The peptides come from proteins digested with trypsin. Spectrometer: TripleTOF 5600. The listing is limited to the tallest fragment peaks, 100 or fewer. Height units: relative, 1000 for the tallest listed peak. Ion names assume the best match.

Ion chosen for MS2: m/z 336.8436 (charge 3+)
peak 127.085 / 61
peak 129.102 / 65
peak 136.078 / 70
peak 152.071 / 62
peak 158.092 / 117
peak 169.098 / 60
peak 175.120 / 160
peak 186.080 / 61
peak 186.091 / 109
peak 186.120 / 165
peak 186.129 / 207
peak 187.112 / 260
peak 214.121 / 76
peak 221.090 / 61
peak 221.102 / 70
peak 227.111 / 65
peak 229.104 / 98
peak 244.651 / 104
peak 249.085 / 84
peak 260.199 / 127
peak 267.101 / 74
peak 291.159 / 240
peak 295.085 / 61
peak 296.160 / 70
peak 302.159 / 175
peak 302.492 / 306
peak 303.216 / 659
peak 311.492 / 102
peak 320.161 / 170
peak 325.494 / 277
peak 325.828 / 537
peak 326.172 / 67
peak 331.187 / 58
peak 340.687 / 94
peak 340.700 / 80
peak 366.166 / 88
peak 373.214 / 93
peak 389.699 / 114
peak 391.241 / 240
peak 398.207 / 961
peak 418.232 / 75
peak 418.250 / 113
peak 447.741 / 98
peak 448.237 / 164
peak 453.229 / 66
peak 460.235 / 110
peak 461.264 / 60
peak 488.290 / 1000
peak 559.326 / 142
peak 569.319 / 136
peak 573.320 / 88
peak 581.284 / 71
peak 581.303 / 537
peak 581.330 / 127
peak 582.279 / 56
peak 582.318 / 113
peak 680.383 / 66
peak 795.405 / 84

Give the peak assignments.
175.12 y1 +R, 303.22 y2 +K, 418.25 y3 +D, 581.30 y4 +Y, 291.16 y4 2+, 680.38 y5 +V, 340.69 y5 2+, 795.41 y6 +D, 398.21 y6 2+, 447.74 y7 2+ +V, 214.12 b2 +NV, 158.09 y1-NH3, 389.70 y6-NH3 2+, 136.08 imm(Y)

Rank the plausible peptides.
NVDVYDKR (confidence 99%)